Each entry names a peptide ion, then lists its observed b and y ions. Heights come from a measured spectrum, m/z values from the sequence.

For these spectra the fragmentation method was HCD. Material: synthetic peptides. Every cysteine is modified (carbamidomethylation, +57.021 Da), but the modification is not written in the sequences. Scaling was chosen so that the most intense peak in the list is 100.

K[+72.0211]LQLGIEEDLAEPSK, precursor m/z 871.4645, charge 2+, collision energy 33
331.198 = 100 [y3+]
442.266 = 90 [b3+]
1187.579 = 83 [y11+]
314.207 = 66 [b2+]
1300.663 = 50 [y12+]
1017.474 = 50 [y9+]
460.240 = 25 [y4+]
1098.568 = 23 [b9+]
1428.722 = 23 [y13+]
1130.558 = 23 [y10+]
644.361 = 20 [y6+]
147.113 = 19 [y1+]
531.277 = 19 [y5+]
549.787 = 18 [b9++]
759.388 = 15 [y7+]
888.431 = 15 [y8+]
555.350 = 13 [b4+]
234.145 = 13 [y2+]
612.372 = 8 [b5+]
706.369 = 7 [b12++]
1541.806 = 6 [y14+]
725.456 = 3 [b6+]

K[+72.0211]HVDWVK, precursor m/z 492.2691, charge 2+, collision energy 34
338.182 = 100 [b2+]
147.113 = 69 [y1+]
552.278 = 61 [b4+]
738.357 = 56 [b5+]
646.356 = 43 [y5+]
392.211 = 32 [y6++]
437.251 = 31 [b3+]
783.415 = 30 [y6+]
547.287 = 23 [y4+]
432.261 = 23 [y3+]
246.181 = 20 [y2+]
837.425 = 17 [b6+]
369.682 = 4 [b5++]
276.642 = 1 [b4++]

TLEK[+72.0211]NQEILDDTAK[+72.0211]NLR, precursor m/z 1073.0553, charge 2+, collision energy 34
1117.585 = 100 [y9+]
1230.669 = 77 [y10+]
1004.501 = 70 [y8+]
774.447 = 51 [y6+]
175.119 = 45 [y1+]
889.474 = 40 [y7+]
402.246 = 35 [y3+]
686.336 = 33 [b11++]
1359.711 = 30 [y11+]
1601.813 = 27 [y13+]
215.139 = 25 [b2+]
288.203 = 22 [y2+]
1487.770 = 21 [y12+]
559.296 = 17 [y9++]
1930.972 = 17 [y15+]

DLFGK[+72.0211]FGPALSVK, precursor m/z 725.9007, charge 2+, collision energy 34
818.477 = 100 [y8+]
671.409 = 81 [y7+]
1075.615 = 54 [y10+]
229.118 = 48 [b2+]
333.213 = 35 [y3+]
614.387 = 27 [y6+]
147.113 = 22 [y1+]
1222.683 = 16 [y11+]
446.297 = 16 [y4+]
1018.593 = 14 [y9+]
376.187 = 10 [b3+]
246.181 = 8 [y2+]
433.208 = 7 [b4+]
633.324 = 5 [b5+]
509.800 = 5 [y9++]
611.845 = 2 [y11++]
837.414 = 2 [b7+]
517.334 = 2 [y5+]

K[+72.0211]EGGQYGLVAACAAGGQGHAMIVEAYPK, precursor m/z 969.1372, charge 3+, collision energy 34
244.166 = 100 [y2+]
330.166 = 41 [b2+]
1457.721 = 24 [y14+]
407.229 = 22 [y3+]
147.113 = 21 [y1+]
1215.619 = 17 [y11+]
1021.539 = 16 [y9+]
1528.758 = 15 [y15+]
387.187 = 15 [b3+]
478.266 = 12 [y4+]
572.267 = 11 [b5+]
905.436 = 11 [b8+]
607.309 = 10 [y5+]
706.377 = 10 [y6+]
792.352 = 9 [b7+]
444.209 = 8 [b4+]
950.502 = 8 [y8+]
1599.795 = 7 [y16+]
1400.699 = 7 [y13+]
608.313 = 6 [y11++]
735.331 = 6 [b6+]
700.853 = 5 [y13++]
1158.598 = 4 [y10+]
915.935 = 4 [y18++]

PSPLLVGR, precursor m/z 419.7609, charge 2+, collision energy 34
654.430 = 100 [y6+]
444.293 = 85 [y4+]
557.377 = 56 [y5+]
741.462 = 36 [y7+]
175.119 = 34 [y1+]
331.209 = 27 [y3+]
185.092 = 23 [b2+]
327.719 = 22 [y6++]
232.140 = 8 [y2+]
395.229 = 1 [b4+]
282.145 = 1 [b3+]
371.235 = 1 [y7++]

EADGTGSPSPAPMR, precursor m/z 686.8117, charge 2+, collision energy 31
755.387 = 100 [y7+]
899.440 = 44 [y9+]
403.212 = 32 [y3+]
175.119 = 31 [y1+]
571.302 = 28 [y5+]
842.419 = 19 [y8+]
1057.510 = 14 [y11+]
201.087 = 12 [b2+]
1172.536 = 10 [y12+]
658.334 = 9 [y6+]
378.197 = 9 [y7++]
1000.488 = 7 [y10+]
474.249 = 5 [y4+]
618.237 = 3 [b7+]
316.114 = 3 [b3+]
622.290 = 2 [y13++]
531.205 = 2 [b6+]
306.159 = 2 [y2+]
970.411 = 1 [b11+]
421.713 = 1 [y8++]
450.224 = 1 [y9++]
715.289 = 1 [b8+]
500.748 = 1 [y10++]
1243.574 = 1 [y13+]
1198.505 = 1 [b13+]
802.321 = 1 [b9+]

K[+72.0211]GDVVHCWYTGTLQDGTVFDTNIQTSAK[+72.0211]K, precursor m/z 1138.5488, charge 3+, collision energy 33
1324.674 = 100 [y11+]
1177.606 = 56 [y10+]
347.229 = 54 [y2+]
606.346 = 51 [y5+]
1062.579 = 47 [y9+]
505.298 = 41 [y4+]
734.404 = 35 [y6+]
708.367 = 29 [b6+]
258.145 = 28 [b2+]
847.488 = 21 [y7+]
961.531 = 20 [y8+]
1284.079 = 17 [b22++]
472.240 = 16 [b4+]
1375.610 = 13 [b11+]
147.113 = 13 [y1+]
418.266 = 13 [y3+]
1581.812 = 13 [y14+]
373.172 = 11 [b3+]

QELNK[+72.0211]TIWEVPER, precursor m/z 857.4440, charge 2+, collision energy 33
258.108 = 100 [b2+]
175.119 = 96 [y1+]
401.214 = 24 [y3+]
500.283 = 15 [y4+]
1029.536 = 14 [y8+]
928.489 = 8 [y7+]
629.325 = 8 [y5+]
1229.652 = 5 [y9+]
371.193 = 4 [b3+]

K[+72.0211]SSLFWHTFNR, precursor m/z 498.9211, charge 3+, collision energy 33
674.337 = 100 [y5+]
537.278 = 87 [y4+]
860.416 = 55 [y6+]
175.119 = 43 [y1+]
1007.485 = 38 [y7+]
288.155 = 32 [b2+]
337.672 = 31 [y5++]
647.820 = 25 [y10++]
504.246 = 25 [y7++]
436.230 = 24 [y3+]
430.712 = 13 [y6++]
375.187 = 10 [b3+]
289.162 = 10 [y2+]
560.788 = 10 [y8++]
604.304 = 9 [y9++]
488.271 = 6 [b4+]